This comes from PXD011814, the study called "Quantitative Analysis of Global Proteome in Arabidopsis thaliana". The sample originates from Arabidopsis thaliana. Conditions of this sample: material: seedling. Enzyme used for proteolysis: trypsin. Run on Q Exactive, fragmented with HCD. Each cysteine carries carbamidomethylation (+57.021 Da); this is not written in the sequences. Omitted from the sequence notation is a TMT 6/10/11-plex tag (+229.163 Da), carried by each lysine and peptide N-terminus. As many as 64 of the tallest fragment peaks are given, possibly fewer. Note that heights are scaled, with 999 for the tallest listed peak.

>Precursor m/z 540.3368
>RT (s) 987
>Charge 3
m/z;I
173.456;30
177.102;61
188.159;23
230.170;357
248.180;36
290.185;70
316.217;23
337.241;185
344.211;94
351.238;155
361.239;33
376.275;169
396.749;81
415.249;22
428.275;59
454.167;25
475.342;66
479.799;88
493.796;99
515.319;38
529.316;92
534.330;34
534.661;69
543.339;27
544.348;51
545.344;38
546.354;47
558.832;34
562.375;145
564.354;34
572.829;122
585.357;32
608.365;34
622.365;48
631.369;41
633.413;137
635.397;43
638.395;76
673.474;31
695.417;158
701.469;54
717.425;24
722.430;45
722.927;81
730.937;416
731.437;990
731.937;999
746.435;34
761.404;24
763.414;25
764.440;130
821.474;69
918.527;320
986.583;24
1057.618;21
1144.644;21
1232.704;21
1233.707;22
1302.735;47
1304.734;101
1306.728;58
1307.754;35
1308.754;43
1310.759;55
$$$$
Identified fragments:
230.170,tag ion
918.527,y7
376.275,y1
351.238,b2(2+)
562.375,y3
633.413,y4
572.829,b7(2+)
493.796,b5(2+)
344.211,b1
529.316,b6(2+)
638.395,y8(2+)
534.661,prec-17(3+)
821.474,y6
475.342,y2
428.275,b4(2+)
701.469,b2
622.365,b8(2+)
545.344,y3-17
534.330,prec-18(3+)
746.435,y5-18
673.474,a2
986.583,b5
316.217,a1
1144.644,b7
1057.618,b6
First choice: NKPGMASVK
Conf.: 0.99
Alternative assignments: nothing close
Modified residues: only the fixed ones
Elemental formula: C63[13C]12H130N15[15N]3O18S
Precursor mass error: +2.5 ppm
Bond coverage: 8 of 8
Order taken from the database: none